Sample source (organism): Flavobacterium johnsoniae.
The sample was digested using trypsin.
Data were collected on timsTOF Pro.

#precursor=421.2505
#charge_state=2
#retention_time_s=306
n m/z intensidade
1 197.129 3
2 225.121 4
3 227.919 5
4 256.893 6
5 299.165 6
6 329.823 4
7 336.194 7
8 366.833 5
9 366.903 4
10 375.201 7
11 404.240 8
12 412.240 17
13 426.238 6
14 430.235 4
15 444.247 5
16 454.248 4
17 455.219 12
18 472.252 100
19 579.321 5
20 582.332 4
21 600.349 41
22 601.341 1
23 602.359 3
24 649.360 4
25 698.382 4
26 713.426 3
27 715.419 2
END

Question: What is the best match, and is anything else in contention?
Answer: {"QLKPEAR": "98%"}

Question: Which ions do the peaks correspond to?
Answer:
- 225.12: b2-NH3
- 375.20: y3
- 412.24: precursor-H2O++
- 426.24: KPEA internal
- 454.25: y4-H2O
- 455.22: y4-NH3
- 472.25: y4
- 579.32: b5-NH3
- 582.33: y5-H2O
- 600.35: y5
- 649.36: b6-H2O
- 713.43: y6

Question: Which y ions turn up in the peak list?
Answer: y3, y4, y5 and y6.

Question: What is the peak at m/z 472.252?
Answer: m/z 472.252 is assigned as y4, that is, the last 4 residues (PEAR), charge 1+.